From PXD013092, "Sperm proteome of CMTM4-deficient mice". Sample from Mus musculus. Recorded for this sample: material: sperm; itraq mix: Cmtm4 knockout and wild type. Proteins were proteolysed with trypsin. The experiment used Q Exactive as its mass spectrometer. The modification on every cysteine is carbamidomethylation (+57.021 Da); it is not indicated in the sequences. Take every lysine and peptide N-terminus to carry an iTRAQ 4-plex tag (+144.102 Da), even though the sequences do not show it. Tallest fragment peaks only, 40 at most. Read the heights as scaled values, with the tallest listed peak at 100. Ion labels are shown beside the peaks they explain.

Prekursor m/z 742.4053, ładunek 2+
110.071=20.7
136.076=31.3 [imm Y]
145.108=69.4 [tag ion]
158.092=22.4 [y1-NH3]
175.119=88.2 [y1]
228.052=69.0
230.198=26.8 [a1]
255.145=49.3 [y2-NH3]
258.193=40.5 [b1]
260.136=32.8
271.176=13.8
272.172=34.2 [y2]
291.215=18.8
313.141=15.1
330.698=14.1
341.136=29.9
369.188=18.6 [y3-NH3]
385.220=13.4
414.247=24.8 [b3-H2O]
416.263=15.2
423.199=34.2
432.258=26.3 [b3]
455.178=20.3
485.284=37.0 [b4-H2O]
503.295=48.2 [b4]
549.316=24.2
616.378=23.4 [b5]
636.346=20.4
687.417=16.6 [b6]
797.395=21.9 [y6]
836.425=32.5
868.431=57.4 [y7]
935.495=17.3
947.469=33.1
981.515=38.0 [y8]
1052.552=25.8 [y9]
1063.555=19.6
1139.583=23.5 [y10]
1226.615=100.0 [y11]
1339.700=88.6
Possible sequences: {"LSSAIAFTYNPR": "99%"}
Elemental formula: C65[13C]3H106N17[15N]O19; Monoisotopic mass: 1482.7953 Da; Precursor mass error: +0.5 ppm; Intensity explained: 61%; Bond coverage: 8 of 11; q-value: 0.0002; Residues whose order the peaks leave open: F7-N10